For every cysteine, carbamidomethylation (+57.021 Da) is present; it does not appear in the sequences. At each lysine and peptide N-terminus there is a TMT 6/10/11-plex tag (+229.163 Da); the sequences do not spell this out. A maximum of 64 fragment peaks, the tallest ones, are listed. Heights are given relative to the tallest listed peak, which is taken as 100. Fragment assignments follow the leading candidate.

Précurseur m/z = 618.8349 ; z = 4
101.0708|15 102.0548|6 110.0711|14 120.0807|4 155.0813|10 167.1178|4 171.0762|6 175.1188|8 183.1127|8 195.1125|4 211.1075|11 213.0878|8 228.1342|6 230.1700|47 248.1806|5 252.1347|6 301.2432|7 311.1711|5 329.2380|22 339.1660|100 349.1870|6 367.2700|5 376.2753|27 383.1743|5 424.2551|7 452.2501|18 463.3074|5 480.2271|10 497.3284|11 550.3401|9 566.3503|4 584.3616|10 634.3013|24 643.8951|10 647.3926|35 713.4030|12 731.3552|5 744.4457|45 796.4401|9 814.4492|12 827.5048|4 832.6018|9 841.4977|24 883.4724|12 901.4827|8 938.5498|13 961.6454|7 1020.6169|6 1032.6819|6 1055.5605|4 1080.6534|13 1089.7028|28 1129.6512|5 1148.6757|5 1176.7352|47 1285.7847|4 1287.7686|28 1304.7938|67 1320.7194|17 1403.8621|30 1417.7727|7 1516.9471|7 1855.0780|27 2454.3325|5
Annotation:
| m/z | ion |
|---|---|
| 376.28 | y1 +K |
| 463.31 | y2 +S |
| 550.34 | y3 +S |
| 647.39 | y4 +P |
| 744.45 | y5 +P |
| 841.50 | y6 +P |
| 938.55 | y7 +P |
| 1320.72 | y11 |
| 1417.77 | y12 +P |
| 329.24 | b1 +V |
| 497.33 | b3 +PA |
| 584.36 | b4 +S |
| 713.40 | b5 +E |
| 814.45 | b6 +T |
| 901.48 | b7 +S |
| 1055.56 | b9 +PG |
| 566.35 | b4-H2O |
| 796.44 | b6-H2O |
| 883.47 | b7-H2O |
| 301.24 | a1 |
| 252.13 | internal PGP |
| 339.17 | internal SPGP |
| 349.19 | internal PGPP |
| 383.17 | internal PPMG |
| 480.23 | internal PPPMG |
| 102.05 | E immonium |
| 230.17 | intact tag |
Proposed sequence: VPASETSPGPPPMGPPPPSSK
Reliability: 99%
Alternatives: none in contention
Chemical formula: C105[13C]8H180N24[15N]2O33S; Mass error: -1.3 ppm; Matched intensity: 50%; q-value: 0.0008; Source protein: Steroid receptor RNA activator 1 (SRA1, Q9HD15); Protein positions: 51-71; Measured neutral mass: 2471.310 Da; Order not fixed by the main ion series: P2-A3, P8-G9, P11-G14

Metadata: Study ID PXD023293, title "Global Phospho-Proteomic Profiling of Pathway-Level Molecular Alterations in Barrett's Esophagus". The sample derives from Homo sapiens. Recorded for this sample: material: esophageal biopsy; multiplexed: Barrett's esophagus, paired adjacent normal and non-Barrett's control biopsies. Protein cleavage by trypsin. Recorded on Q Exactive HF-X. Multiply charged fragments may be listed at their singly charged m/z, since the data were charge-deconvoluted.